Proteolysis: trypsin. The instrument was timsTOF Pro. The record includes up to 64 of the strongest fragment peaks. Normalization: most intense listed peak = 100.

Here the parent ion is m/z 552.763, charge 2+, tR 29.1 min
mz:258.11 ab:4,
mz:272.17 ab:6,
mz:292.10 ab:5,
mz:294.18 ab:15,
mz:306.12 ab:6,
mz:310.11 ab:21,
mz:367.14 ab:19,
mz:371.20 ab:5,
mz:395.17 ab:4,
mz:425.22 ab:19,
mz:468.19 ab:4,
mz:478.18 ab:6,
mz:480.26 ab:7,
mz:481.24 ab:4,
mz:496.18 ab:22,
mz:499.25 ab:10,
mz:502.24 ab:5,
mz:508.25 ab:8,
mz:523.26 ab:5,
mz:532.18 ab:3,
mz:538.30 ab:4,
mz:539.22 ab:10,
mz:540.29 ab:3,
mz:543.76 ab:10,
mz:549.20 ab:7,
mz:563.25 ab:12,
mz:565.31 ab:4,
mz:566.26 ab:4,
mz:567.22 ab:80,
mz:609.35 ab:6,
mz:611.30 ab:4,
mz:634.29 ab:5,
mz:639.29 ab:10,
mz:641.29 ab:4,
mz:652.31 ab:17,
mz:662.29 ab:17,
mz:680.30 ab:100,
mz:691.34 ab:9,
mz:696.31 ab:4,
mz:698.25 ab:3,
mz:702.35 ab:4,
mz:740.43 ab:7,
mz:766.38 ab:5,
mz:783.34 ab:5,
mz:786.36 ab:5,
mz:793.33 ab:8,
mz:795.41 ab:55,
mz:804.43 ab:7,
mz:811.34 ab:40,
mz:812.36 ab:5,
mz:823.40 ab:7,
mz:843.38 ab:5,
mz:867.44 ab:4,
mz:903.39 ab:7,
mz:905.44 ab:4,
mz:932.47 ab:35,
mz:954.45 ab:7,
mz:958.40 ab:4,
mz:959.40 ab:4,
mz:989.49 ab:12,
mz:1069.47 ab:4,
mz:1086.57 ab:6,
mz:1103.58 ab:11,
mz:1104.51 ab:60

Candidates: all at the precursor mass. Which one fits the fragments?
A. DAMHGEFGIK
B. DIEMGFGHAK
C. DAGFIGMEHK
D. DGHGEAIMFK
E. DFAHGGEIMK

Selected: D, DGHGEAIMFK.

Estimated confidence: firm
Ion assignments: b7+ 680.30 | b6+ 567.22 | precursor+ 1104.51 | y7+ 795.41 | b8+ 811.34 | y8+ 932.47 | b5+ 496.18 | b3+ 310.11 | b4+ 367.14 | y3+ 425.22 | b7-H2O+ 662.29 | a7+ 652.31 | y2+ 294.18 | y9+ 989.49 | a6+ 539.22 | precursor-H2O++ 543.76 | b8-H2O+ 793.33 | b6-H2O+ 549.20 | y5+ 609.35 | a8+ 783.34 | b3-H2O+ 292.10 | a5+ 468.19 | y4+ 538.30 | int. HGEA 395.17 | b9+ 13C 959.40 | b9+ 958.40